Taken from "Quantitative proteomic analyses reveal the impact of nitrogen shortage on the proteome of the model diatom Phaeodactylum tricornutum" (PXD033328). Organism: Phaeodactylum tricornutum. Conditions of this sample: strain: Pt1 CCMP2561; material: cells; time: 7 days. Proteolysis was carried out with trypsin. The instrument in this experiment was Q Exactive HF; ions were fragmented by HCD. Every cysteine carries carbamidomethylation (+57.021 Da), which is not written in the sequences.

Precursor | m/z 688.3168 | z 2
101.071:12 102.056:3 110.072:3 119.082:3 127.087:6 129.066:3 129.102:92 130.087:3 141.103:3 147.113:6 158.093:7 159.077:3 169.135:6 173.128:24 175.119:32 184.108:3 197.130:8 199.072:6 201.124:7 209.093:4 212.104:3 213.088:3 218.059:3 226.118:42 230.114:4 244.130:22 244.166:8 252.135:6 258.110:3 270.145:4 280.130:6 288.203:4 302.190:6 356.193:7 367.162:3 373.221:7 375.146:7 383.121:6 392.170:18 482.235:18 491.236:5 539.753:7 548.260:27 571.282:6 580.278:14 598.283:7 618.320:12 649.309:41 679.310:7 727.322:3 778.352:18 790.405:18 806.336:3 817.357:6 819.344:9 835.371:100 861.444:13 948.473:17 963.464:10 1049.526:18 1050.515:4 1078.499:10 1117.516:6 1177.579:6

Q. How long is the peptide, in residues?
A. The peptide has 13 residues.

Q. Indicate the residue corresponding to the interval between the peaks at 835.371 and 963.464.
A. The gap comes to 128.093. The residue that fits is lysine (K), residue mass 128.095.

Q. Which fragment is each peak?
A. y8 = 835.37 | y6 = 649.31 | y1 = 175.12 | y5 = 548.26 | internal DK = 244.13 | y7 = 778.35 | y3 = 392.17 | y9 2+ = 482.24 | b6-H2O = 580.28 | immonium Q = 101.07 | y9 = 963.46 | y10 = 1078.50 | y10 2+ = 539.75 | y1-NH3 = 158.09 | parent-H2O 2+ = 679.31 | y3-NH3 = 375.15 | b6 = 598.28 | y11 = 1177.58 | y8-H2O = 817.36 | b2 = 199.07 | b3-H2O = 280.13 | y4 = 491.24 | a3 = 270.15 | immonium E = 102.06 | internal GC = 218.06 | b7 = 727.32 | internal TG = 159.08

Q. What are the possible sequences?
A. (-17.03)-QSVDKGETGVGCR, probability 0.99